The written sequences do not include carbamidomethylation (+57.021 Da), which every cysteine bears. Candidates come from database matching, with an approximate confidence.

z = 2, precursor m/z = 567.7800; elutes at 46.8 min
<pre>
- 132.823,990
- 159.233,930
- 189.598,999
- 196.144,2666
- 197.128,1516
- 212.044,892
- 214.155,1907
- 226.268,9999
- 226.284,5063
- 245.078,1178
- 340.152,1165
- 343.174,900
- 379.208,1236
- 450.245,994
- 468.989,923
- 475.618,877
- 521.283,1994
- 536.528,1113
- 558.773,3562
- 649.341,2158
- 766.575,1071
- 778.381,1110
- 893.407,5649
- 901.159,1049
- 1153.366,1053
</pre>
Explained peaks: 214.155 [a2], 340.152 [b3-NH3], 379.208 [y3], 450.245 [y4], 521.283 [y5], 558.773 [precursor-H2O(2+)], 649.341 [y6], 778.381 [y7], 893.407 [y8]
Best candidate: QLDEQAAGFR [near certain]
Modifications: none
Theoretical neutral mass: 1133.5465 Da
Precursor error: -1.0 ppm
Intensity explained: 39%
Bonds covered: 6 of 9
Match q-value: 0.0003
Species: Chlamydomonas reinhardtii
Observed mass: 1133.545 Da

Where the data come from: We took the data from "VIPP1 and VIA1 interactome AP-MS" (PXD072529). Species in the dataset: Synechocystis sp. PCC 6803 and Chlamydomonas reinhardtii. Sample details: extract: co-immunoprecipitation eluate, in-gel trypsin digest. The peptides result from digestion with trypsin. Precursors were fragmented using HCD.